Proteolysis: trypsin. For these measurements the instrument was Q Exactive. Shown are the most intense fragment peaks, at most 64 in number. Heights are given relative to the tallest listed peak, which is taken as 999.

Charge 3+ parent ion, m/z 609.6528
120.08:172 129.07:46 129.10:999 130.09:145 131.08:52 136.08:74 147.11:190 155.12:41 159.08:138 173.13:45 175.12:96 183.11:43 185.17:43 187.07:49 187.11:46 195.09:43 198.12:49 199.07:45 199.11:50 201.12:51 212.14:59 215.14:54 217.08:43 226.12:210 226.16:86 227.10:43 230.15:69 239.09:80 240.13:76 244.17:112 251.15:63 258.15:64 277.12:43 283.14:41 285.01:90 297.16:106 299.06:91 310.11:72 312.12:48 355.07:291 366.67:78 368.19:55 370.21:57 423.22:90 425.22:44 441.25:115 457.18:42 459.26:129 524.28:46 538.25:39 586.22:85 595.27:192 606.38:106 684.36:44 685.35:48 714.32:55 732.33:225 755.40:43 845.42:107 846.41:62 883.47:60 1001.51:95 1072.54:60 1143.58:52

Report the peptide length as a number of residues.
Number of residues: 18.

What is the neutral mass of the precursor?
With 1.00728 as the proton mass, (m/z − 1.00728) × 3 = 1825.937 Da.

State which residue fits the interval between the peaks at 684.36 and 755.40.
The two peaks differ by 71.04; this matches alanine (A), residue mass 71.04.

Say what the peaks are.
147.11 y1 +K, 423.22 y3 +FE, 538.25 y4 +D, 595.27 y5 +G, 732.33 y6 +H, 366.67 y6++, 845.42 y7 +I, 1001.51 y9 +GV, 1072.54 y10 +A, 1143.58 y11 +A, 159.08 b2 +TG, 459.26 b5 +TKA, 684.36 b7 +PQ, 755.40 b8 +A, 883.47 b10 +AG, 129.10 y1-H2O, 130.09 y1-NH3, 258.15 y2-H2O, 714.32 y6-H2O, 370.21 b4-H2O, 441.25 b5-H2O, 131.08 a2, 297.16 internal APQ, 310.11 internal HGD, 368.19 internal APQA, 425.22 internal PQAAG, 457.18 internal HGDF, 524.28 internal PQAAGV, 120.08 imm. F

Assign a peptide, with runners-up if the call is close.
TGTKAPQAAGVIHGDFEK, firm

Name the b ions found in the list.
b2, b5, b7, b8 and b10.